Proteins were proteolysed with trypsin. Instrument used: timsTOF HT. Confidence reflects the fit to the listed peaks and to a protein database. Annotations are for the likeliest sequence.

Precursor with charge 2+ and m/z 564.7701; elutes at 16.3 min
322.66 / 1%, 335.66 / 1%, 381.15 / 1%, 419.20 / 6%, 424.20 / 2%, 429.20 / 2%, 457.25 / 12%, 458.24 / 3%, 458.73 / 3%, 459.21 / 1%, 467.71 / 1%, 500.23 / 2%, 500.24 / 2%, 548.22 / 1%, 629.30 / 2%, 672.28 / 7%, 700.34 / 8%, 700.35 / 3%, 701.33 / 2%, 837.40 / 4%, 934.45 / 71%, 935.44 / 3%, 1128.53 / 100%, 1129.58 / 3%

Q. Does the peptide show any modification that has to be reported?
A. Modifications to report: none.

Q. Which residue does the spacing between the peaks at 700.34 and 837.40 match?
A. A difference of 137.06 is observed; it matches histidine (H), residue mass 137.06.

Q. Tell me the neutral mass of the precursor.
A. Subtract 1.00728 from the m/z and multiply the result by 2: 1127.526 Da.

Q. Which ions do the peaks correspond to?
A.
381.15	internal HAGD
419.20	y8++
429.20	b4
457.25	y4
458.73	y9-H2O++
459.21	y9-NH3++
500.23	b5
629.30	y6
672.28	b7
700.34	y7
837.40	y8
934.45	y9
1128.53	prec

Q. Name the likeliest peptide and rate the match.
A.
- GHPHAGDPNAR - near certain, 99%

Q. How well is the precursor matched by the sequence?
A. The error is +3.2 ppm relative to the theoretical m/z of 564.7683.

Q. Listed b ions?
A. b4, b5 and b7.

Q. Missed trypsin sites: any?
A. None.

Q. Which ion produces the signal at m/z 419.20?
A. m/z 419.20 is labelled y8++, which refers to the last 8 residues (HAGDPNAR), charge 2+.